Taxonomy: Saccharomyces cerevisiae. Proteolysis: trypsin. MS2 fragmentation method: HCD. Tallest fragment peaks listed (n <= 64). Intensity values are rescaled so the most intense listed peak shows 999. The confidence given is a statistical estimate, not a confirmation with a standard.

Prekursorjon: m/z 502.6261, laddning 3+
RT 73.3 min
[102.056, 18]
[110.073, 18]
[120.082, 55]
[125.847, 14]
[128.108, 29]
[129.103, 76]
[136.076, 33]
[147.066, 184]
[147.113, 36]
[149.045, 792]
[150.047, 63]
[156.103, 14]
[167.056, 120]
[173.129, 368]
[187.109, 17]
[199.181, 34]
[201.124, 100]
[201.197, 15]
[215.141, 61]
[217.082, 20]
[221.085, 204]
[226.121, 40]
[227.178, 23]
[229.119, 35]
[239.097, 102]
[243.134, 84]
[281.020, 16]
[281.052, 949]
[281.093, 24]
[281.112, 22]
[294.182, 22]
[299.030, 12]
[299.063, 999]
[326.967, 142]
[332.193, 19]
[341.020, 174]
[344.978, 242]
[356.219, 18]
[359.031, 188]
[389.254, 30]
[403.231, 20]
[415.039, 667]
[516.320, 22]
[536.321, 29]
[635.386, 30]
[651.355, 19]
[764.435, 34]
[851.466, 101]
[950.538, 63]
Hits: {"SIELIVSEVFNKK": "probable"}
Matched intensity: 15% | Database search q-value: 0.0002 | Protein: Phenylalanine--tRNA ligase, mitochondrial (MSF1, P08425) | Protein's organism: Saccharomyces cerevisiae | Measured neutral mass: 1504.856 Da | Order not fixed by the main ion series: S1-I2, E3-I5, N11-K12
Annotation:
ion	m/z
imm E	102.056
imm F	120.082
y1-H2O+	129.103
y1+	147.113
a2+	173.129
b2+	201.124
y3+	389.254
y4+	536.321
y5+	635.386
y6+	764.435
y7+	851.466
y8+	950.538